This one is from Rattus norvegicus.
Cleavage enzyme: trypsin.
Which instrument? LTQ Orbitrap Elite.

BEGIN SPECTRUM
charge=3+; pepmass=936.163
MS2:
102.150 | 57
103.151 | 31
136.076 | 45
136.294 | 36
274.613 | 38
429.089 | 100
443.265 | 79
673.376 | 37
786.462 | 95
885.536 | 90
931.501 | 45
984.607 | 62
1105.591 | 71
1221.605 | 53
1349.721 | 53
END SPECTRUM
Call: [+229.1629]-DSQLISPFSPRHTFLPSGSM[+15.9949]K[+229.1629] (outside chance, 35%)
Assigned peaks: 786.462: b5, 1349.721: y10, 673.376: b4